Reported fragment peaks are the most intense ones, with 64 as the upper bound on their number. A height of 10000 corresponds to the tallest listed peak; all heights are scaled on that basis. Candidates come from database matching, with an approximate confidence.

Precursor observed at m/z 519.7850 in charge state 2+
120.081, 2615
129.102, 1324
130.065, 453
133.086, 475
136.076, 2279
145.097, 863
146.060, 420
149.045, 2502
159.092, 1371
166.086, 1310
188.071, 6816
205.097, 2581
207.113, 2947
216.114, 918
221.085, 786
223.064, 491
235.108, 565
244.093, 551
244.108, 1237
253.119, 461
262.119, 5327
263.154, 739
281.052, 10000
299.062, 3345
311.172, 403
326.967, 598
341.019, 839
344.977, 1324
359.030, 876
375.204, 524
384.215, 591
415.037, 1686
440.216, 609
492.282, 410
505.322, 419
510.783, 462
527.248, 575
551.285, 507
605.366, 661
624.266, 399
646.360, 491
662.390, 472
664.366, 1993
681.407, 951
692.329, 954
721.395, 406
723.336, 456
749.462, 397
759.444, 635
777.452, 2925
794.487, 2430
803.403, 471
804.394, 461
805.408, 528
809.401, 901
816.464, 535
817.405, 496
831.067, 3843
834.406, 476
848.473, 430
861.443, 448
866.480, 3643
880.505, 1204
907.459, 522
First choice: ATSKYLIGW (prob. 99%)
Elemental formula: C50H75N11O13 | Theoretical neutral mass: 1037.5546 Da | Precursor error: +0.8 ppm | Share of listed intensity explained: 30% | Bond coverage: 5 of 8 | Residues the ladder does not order: A1-T2, S3-Y5
Ion assignments:
* 205.097 = y1
* 262.119 = y2
* 375.204 = y3
* 866.480 = y7
* 551.285 = b5
* 664.366 = b6
* 777.452 = b7
* 244.108 = y2-H2O
* 848.473 = y7-H2O
* 646.360 = b6-H2O
* 759.444 = b7-H2O
* 816.464 = b8-H2O
* 145.097 = a2
* 749.462 = a7
* 510.783 = p-H2O²⁺
* 492.282 = int. SKYL
* 136.076 = immonium Y
* 159.092 = immonium W

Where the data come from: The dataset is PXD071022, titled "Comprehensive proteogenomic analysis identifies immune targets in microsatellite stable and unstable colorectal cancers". Derived from Homo sapiens. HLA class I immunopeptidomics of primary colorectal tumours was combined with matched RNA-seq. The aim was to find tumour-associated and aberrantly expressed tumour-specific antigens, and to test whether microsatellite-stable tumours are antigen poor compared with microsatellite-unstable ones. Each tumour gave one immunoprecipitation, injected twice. Conditions of this sample: material: primary tumor tissue (colon); clinical group: colorectal adenocarcinoma; extract: HLA class I peptides (W6/32 immunoprecipitation). Keep in mind that nobody digested this sample with a protease before measuring it. Source instrument: Orbitrap Ascend.